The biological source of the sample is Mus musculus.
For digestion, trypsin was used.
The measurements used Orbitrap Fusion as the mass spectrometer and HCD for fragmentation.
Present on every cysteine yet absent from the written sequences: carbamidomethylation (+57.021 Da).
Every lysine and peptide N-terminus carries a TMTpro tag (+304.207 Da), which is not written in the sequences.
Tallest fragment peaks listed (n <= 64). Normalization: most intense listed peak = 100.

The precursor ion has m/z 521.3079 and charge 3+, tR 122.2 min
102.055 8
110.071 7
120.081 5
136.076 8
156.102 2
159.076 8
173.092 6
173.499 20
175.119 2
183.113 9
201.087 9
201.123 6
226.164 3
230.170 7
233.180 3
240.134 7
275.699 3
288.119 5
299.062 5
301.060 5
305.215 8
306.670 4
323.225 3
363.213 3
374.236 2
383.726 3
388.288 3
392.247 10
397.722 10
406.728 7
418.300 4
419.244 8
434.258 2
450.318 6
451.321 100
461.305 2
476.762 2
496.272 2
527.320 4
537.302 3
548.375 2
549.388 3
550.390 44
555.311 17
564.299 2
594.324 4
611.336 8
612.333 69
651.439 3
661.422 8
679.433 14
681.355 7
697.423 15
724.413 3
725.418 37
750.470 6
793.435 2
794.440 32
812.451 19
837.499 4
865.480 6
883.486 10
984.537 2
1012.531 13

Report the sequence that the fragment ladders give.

Converting the precursor at m/z 521.3079 (3+) to neutral mass gives 1560.902 Da.

y ions read from the C-terminal end; the starting point is water plus a proton (19.018):
y1 451.321: +432.303 = K(+304.21)
y2 550.390: +99.069 = V
y3 679.433: +129.043 = E
y4 750.470: +71.037 = A
y5 837.499: +87.029 = S
Last y ion to MH+: 724.41 = a gap (residues unknown)

The b series is read from the N-terminus and starts from a proton (1.007):
b1 392.247: +391.240 = S with the terminal +304.21
b2 555.311: +163.064 = Y
b3 612.333: +57.022 = G
b4 725.418: +113.085 = L/I
b5 812.451: +87.033 = S
b6 883.486: +71.035 = A
b7 1012.531: +129.045 = E
From the last b ion to the whole peptide (MH+ - H2O): 531.37 = a gap that fits K(+304.21) + V (order open)

Peptide: SYGLSAEVK | calculated mass: 1560.901 Da. The masses do not tell L from I, so that choice is not read from the ladders.

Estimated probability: 99%
Peak identities: 102.055: imm(E), 136.076: imm(Y), 159.076: int. SA, 173.092: int. AE-CO, 183.113: int. LS-H2O, 201.087: int. AE, 201.123: int. LS, 226.164: y1^2+, 275.699: y2^2+, 288.119: int. SAE, 305.215: intact tag, 392.247: b1, 451.321: y1, 527.320: a2, 537.302: b2-H2O, 550.390: y2, 555.311: b2, 594.324: b3-H2O, 612.333: b3, 661.422: y3-H2O, 679.433: y3, 697.423: a4, 725.418: b4, 750.470: y4, 794.440: b5-H2O, 812.451: b5, 837.499: y5, 865.480: b6-H2O, 883.486: b6, 984.537: a7, 1012.531: b7